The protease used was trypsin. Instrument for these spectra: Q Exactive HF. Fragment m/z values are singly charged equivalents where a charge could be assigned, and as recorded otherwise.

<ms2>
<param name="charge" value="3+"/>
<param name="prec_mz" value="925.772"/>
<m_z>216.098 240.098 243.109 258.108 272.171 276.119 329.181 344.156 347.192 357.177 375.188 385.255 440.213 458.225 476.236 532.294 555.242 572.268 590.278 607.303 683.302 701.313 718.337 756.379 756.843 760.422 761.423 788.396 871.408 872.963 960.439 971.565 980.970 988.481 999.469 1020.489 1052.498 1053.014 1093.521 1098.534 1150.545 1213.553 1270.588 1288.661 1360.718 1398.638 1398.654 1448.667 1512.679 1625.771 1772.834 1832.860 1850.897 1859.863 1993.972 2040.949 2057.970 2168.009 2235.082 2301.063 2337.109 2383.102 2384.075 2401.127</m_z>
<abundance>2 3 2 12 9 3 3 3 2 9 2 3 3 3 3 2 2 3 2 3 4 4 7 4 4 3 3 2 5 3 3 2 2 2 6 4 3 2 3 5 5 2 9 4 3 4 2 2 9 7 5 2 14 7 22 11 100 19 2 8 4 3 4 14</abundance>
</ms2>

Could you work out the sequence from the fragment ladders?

Since the precursor at m/z 925.772 has charge 3+, its neutral mass is 2774.294 Da.

Starting from water plus a proton (19.018), the y series reads from the C-terminus:
y2 272.171: +253.153 = a mass that would fit P + R
y3 385.255: +113.084 = L/I
y4 532.294: +147.039 = M(+15.99)
y6 756.379: +224.085 = a mass that would fit H + S
y7 871.408: +115.029 = D
y8 999.469: +128.061 = Q
y9 1098.534: +99.065 = V
y10 1213.553: +115.019 = D
y11 1270.588: +57.035 = G
y12 1398.638: +128.050 = Q
y13 1512.679: +114.041 = N
y14 1625.771: +113.092 = L/I
y15 1772.834: +147.063 = F
y16 1859.863: +87.029 = S
y18 2057.970: +198.107 = a mass that would fit P + T
y? 2401.127: +343.157 = residues not identified by this step
From the last y ion to the whole peptide (MH+): 374.17 = residues not identified by this step

From a start of one proton (1.007), the b ions read from the N-terminal end:
b? 276.119: +275.112 = a mass that would fit F + Q, or K + M(+15.99), or M(+15.99) + Q
b? 375.188: +99.069 = V
b? 476.236: +101.048 = T
b? 590.278: +114.042 = N
b? 718.337: +128.059 = Q
b? 1150.545: +432.208 = residues not identified by this step

Together the steps give [275.112 Da]VTNQ[198.107 Da]SFLNQGDVQD[224.085 Da]M(ox)L[253.153 Da], with each open stretch written as its mass. Leu and Ile weigh the same, so both are written L.

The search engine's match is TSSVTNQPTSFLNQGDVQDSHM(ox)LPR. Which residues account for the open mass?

TSS weighs 275.112, for the gap of 275.112.
PT weighs 198.100, for the gap of 198.107.
SH weighs 224.091, for the gap of 224.085.
PR weighs 253.154, for the gap of 253.153.
Calculated mass 2774.293 Da; observed 2774.294 Da.

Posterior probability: 99%
What each peak is: 272.17 = y_2 | 385.26 = y_3 | 532.29 = y_4 | 756.38 = y_6 | 871.41 = y_7 | 999.47 = y_8 | 1098.53 = y_9 | 1213.55 = y_10 | 1270.59 = y_11 | 1398.64 = y_12 | 1512.68 = y_13 | 756.84 = y_13^2 | 1625.77 = y_14 | 1772.83 = y_15 | 1859.86 = y_16 | 980.97 = y_17^2 | 2057.97 = y_18 | 1093.52 = y_19^2 | 2401.13 = y_21 | 276.12 = b_3 | 375.19 = b_4 | 476.24 = b_5 | 590.28 = b_6 | 718.34 = b_7 | 1150.55 = b_11 | 1993.97 = y_18-CH4SO | 2040.95 = y_18-NH3 | 1020.49 = y_18-H2O^2 | 2168.01 = y_19-H2O | 2337.11 = y_21-CH4SO | 2383.10 = y_21-H2O | 2384.08 = y_21-NH3 | 258.11 = b_3-H2O | 357.18 = b_4-H2O | 458.23 = b_5-H2O | 572.27 = b_6-H2O | 701.31 = b_7-NH3 | 347.19 = a_4 | 216.10 = int TN | 243.11 = int NQ | 344.16 = int TNQ